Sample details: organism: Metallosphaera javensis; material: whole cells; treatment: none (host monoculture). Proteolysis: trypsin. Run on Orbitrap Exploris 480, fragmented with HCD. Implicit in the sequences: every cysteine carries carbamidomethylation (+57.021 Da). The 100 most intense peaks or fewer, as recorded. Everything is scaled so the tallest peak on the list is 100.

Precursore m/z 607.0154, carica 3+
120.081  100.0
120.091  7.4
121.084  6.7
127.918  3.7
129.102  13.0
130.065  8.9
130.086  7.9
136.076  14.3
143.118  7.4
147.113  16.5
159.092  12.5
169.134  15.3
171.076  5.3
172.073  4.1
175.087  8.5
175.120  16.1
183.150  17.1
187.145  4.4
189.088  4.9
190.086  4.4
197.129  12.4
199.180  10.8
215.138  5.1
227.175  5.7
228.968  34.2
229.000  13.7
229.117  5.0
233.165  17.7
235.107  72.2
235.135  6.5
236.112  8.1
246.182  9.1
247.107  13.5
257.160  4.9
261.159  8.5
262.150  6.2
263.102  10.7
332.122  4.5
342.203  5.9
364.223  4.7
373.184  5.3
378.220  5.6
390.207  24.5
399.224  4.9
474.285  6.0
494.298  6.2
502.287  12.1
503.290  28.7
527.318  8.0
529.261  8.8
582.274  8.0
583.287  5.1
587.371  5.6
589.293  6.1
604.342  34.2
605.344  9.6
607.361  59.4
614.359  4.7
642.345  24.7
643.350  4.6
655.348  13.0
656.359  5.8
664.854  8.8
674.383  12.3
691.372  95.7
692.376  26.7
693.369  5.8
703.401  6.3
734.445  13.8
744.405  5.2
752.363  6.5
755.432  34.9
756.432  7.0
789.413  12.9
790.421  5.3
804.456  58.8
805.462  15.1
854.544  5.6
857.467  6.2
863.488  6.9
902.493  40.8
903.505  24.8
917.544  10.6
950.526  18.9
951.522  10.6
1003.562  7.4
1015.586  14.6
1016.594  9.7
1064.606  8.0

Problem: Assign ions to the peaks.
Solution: 120.081 is immonium F, 121.084 is immonium F isotope, 171.076 is ST-H2O internal, 175.120 is y1, 187.145 is TI-CO internal, 189.088 is ST internal, 197.129 is TI-H2O internal, 199.180 is II-CO internal, 215.138 is TI internal, 227.175 is II internal, 229.117 is b2, 233.165 is IF-CO internal, 261.159 is IF internal, 262.150 is y2, 342.203 is DII internal, 373.184 is y3-NH3, 378.220 is b7++, 390.207 is y3, 399.224 is GDII internal, 503.290 is y4, 529.261 is b5, 604.342 is y5, 605.344 is y5 isotope, 642.345 is b6, 643.350 is b6 isotope, 691.372 is y6, 692.376 is y6 isotope, 703.401 is y12++, 755.432 is b7, 756.432 is b7 isotope, 804.456 is y7, 805.462 is y7 isotope, 902.493 is b8, 917.544 is y8, 1015.586 is b9, 1016.594 is b9 isotope, 1064.606 is y9

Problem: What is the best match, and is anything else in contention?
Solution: LDKGDIIFLLSTIQSR
Conf.: 99%